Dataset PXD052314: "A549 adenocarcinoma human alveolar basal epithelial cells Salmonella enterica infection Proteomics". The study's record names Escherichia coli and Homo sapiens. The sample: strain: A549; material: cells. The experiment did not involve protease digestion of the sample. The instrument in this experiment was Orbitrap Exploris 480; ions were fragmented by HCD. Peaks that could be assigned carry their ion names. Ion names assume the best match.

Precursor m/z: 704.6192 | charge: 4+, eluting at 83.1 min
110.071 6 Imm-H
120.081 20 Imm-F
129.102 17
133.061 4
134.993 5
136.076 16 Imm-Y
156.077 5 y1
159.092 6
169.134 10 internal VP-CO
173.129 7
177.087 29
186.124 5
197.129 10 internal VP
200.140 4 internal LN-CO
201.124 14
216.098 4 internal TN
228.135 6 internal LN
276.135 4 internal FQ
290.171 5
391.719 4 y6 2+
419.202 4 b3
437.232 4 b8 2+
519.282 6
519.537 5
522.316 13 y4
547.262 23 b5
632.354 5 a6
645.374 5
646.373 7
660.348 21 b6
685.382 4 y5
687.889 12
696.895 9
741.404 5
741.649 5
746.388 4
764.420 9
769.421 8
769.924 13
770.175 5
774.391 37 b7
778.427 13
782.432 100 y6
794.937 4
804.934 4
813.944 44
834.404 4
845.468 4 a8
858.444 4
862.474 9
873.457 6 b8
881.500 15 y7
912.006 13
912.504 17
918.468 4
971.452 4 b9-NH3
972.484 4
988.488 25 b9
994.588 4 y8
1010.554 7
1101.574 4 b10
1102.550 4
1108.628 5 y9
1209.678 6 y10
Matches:
- RFDGALNVDLTEFQTNLVPYPRIH, high, 99%
PTMs: none; Molecular formula: C128H195N35O37; Backbone bonds with an ion: 15 of 23; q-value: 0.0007; Precursor neutral mass: 2814.448 Da